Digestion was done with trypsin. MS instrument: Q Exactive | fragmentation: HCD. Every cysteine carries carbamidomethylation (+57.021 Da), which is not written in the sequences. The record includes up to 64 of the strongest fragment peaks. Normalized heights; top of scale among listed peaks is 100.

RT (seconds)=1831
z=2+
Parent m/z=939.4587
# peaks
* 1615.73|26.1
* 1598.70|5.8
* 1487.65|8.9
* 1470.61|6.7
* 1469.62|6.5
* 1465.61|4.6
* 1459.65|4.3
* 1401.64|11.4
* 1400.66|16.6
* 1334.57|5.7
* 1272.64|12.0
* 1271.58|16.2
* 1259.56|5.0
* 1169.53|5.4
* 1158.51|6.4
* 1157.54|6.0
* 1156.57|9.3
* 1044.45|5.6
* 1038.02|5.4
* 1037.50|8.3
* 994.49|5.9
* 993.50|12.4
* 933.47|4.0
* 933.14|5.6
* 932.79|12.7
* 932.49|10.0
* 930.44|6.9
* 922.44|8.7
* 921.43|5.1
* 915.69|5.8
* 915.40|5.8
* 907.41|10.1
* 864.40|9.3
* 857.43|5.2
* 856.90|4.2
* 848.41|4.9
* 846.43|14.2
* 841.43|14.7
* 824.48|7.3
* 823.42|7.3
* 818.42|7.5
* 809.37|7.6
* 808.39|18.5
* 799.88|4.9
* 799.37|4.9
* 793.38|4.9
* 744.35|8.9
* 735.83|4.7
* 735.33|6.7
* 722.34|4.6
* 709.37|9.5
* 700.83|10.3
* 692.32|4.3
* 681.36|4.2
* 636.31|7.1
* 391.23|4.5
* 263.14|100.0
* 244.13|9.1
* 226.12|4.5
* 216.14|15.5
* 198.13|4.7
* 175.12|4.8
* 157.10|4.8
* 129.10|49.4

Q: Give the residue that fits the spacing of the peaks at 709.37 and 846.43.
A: The two peaks differ by 137.06; this matches histidine (H), residue mass 137.06.

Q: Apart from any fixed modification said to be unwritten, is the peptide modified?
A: No modifications to list.

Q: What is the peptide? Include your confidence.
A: GVSLTNHHFYDESKPF
Match confidence: confident
Could also be: none close

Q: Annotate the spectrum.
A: a2 = 129.10, b2 = 157.10, a3 = 216.14, b3-H2O = 226.12, b3 = 244.13, y2 = 263.14, y3 = 391.23, b11²⁺ = 636.31, b12-NH3²⁺ = 692.32, b12²⁺ = 700.83, b7 = 709.37, y6 = 722.34, b13-H2O²⁺ = 735.33, b13-NH3²⁺ = 735.83, b13²⁺ = 744.35, b14-H2O²⁺ = 799.37, b14-NH3²⁺ = 799.88, b14²⁺ = 808.39, y13-NH3²⁺ = 809.37, b8 = 846.43, b15-NH3²⁺ = 848.41, b15²⁺ = 856.90, p-H2O²⁺ = 930.44, b9 = 993.50, b10 = 1156.57, y9 = 1169.53, b11 = 1271.58, b12 = 1400.66, b13-H2O = 1469.62, b13-NH3 = 1470.61, b13 = 1487.65, b14-NH3 = 1598.70, b14 = 1615.73

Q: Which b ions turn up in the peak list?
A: b2, b3, b7, b8, b9, b10, b11, b12, b13, b14 and b15.

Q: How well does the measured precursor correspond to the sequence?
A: The deviation from the calculated m/z of 939.4445 is +15.1 ppm.

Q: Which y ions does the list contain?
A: y2, y3, y6 and y9.

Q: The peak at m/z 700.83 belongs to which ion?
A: The identity of the m/z 700.83 peak is b12²⁺: the first 12 residues (GVSLTNHHFYDE), charge 2+.